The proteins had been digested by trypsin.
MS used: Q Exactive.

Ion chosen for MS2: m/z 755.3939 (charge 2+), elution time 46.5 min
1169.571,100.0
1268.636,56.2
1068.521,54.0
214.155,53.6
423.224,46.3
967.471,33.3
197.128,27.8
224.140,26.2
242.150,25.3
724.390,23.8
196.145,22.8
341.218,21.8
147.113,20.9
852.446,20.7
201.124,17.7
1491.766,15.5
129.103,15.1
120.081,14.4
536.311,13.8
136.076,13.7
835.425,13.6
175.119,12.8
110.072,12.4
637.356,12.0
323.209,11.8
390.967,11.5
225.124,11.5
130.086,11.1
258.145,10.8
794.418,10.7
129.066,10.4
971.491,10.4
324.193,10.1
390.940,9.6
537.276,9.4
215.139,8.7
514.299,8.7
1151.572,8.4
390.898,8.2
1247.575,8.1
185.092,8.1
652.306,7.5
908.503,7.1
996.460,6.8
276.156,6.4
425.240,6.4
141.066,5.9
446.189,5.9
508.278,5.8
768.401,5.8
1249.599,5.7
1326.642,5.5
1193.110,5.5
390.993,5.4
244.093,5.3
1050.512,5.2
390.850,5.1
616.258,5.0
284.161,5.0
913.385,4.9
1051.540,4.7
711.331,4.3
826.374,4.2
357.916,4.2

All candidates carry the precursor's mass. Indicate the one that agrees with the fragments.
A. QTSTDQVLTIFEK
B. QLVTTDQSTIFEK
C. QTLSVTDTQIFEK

Answer B: QLVTTDQSTIFEK. Tally of matched b and y ions: 5 for A, 13 for B and 4 for C.

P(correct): 0.99
Marked peaks: F immonium 120.081; y1-H2O 129.103; y1-NH3 130.086; y1 147.113; int TI-H2O 197.128; int VT 201.124; a2 214.155; int TI 215.139; b2-H2O 224.140; b2-NH3 225.124; b2 242.150; int DQ 244.093; y2-H2O 258.145; y2 276.156; b3-H2O 323.209; b3-NH3 324.193; b3 341.218; y3 423.224; b4-NH3 425.240; int TTDQ 446.189; y4 536.311; y5 637.356; y6 724.390; y7-NH3 835.425; y7 852.446; y8 967.471; y9-H2O 1050.512; y9 1068.521; y10 1169.571; y11 1268.636